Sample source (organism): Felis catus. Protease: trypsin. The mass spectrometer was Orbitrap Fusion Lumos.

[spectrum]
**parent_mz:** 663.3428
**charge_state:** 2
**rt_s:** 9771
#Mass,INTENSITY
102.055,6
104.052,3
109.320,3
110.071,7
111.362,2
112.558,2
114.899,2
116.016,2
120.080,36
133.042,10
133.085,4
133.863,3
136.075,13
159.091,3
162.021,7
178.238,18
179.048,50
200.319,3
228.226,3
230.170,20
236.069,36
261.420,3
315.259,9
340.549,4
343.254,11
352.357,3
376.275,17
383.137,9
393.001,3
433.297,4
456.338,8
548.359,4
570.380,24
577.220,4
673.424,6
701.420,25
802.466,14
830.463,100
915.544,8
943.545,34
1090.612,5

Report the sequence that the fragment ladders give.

Precursor m/z 663.3428, charge 2+, neutral mass 1324.671 Da.

For the y series, read from the C-terminus and start from water plus a proton (19.018):
y1 179.048: +160.030 = C(+57.02)
y2 236.069: +57.021 = G
y3 383.137: +147.068 = F
From the last y ion to the whole peptide (MH+): 942.54 = a gap (residues unknown)

b series, read from the N-terminus, beginning at a proton (1.007):
b1 343.254: +342.247 = L/I with the terminal +229.16
b2 456.338: +113.084 = L/I
b3 570.380: +114.042 = N
b4 701.420: +131.040 = M
b5 830.463: +129.043 = E
b6 943.545: +113.082 = L/I
b7 1090.612: +147.067 = F
Last b ion to MH+ minus water: 217.06 = a gap that could be C(+57.02) + G

(+229.16)-ILNMEIFGC(+57.02) is the matched peptide, and its calculated mass is 1324.672 Da. The ladders do not distinguish L from I.

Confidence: 99%
Marked peaks: imm(E) at 102.055 | imm(M) at 104.052 | imm(F) at 120.080 | imm(C(cam)) at 133.042 | y(1) at 179.048 | cleaved tag at 230.170 | y(2) at 236.069 | a(1) at 315.259 | b(1) at 343.254 | y(3) at 383.137 | b(2) at 456.338 | b(3) at 570.380 | a(4) at 673.424 | b(4) at 701.420 | a(5) at 802.466 | b(5) at 830.463 | a(6) at 915.544 | b(6) at 943.545 | b(7) at 1090.612